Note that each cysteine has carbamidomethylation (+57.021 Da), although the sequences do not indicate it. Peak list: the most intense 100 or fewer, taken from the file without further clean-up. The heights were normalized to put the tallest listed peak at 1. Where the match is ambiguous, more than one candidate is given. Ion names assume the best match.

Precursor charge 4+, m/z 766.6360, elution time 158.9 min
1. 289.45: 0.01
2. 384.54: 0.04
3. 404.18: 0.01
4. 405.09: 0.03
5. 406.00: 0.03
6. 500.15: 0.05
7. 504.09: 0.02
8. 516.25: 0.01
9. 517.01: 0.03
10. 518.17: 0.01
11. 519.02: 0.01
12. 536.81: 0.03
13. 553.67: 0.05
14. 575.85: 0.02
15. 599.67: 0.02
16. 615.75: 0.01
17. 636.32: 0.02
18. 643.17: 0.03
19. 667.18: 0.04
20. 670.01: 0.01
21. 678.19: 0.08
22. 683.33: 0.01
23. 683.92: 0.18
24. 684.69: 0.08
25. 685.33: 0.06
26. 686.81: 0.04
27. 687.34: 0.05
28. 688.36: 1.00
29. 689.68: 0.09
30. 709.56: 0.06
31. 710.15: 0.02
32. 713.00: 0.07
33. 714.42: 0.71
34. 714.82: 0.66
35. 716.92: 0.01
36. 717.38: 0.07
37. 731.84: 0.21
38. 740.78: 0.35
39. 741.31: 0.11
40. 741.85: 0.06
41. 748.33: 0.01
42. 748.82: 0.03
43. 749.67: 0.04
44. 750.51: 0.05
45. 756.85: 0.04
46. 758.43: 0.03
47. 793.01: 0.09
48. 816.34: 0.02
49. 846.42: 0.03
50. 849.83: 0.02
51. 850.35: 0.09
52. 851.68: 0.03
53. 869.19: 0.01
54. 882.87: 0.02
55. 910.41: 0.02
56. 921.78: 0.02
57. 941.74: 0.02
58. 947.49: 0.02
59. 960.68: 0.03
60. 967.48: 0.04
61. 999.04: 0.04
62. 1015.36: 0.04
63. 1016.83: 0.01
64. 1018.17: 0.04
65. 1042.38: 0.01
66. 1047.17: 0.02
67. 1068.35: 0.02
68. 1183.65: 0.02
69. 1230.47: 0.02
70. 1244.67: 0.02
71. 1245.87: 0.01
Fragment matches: -
What it could be: no peptide assigned

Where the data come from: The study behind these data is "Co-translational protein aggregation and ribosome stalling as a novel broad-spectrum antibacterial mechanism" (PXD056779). The sample was taken from Escherichia coli. For digestion, trypsin was used. The data come from LTQ Orbitrap Elite. Fragment tolerance: 0.5 m/z.